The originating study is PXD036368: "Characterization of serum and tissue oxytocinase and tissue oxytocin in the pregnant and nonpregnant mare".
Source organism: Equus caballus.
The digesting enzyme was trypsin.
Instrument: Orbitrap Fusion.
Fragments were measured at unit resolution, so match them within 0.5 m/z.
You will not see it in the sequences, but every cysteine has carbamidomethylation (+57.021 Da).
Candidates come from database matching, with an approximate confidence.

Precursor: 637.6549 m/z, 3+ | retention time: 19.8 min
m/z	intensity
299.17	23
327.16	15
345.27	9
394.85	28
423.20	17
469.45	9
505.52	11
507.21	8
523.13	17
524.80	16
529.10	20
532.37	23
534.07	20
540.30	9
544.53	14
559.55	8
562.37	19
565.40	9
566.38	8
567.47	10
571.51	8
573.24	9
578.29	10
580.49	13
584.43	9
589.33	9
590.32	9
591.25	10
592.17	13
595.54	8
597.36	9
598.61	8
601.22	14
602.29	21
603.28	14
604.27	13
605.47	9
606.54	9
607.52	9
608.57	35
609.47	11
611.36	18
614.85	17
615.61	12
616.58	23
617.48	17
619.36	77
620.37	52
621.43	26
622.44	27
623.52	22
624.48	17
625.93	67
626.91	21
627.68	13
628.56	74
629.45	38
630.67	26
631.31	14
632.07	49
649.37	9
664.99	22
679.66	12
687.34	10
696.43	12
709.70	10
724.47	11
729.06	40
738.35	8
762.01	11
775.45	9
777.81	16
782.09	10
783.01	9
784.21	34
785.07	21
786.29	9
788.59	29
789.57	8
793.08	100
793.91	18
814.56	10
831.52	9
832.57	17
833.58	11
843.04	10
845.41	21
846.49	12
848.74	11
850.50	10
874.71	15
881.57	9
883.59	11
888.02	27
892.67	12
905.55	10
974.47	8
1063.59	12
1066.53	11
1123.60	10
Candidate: YYQQLKLEGPGEQETK (99%)
Modifications: none | Precursor mass error: +0.4 ppm | Share of listed intensity explained: 25% | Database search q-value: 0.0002 | Source protein: Solute carrier family 29 member 1 (SLC29A1, A0A3Q2HRQ8) | Protein's organism: Equus caballus | Neutral mass: 1909.943 Da
Annotated peaks: 299.17: a2; 327.16: b2; 423.20: y8++; 469.45: b7++; 534.07: b8++; 544.53: y10++; 562.37: b9++; 608.57: y11++; 632.07: precursor-H2O+++; 664.99: y12++; 696.43: b5; 729.06: y13++; 793.08: y14++; 832.57: b14++; 845.41: y8; 846.49: y8 13C; 974.47: y9; 1066.53: b8; 1123.60: b9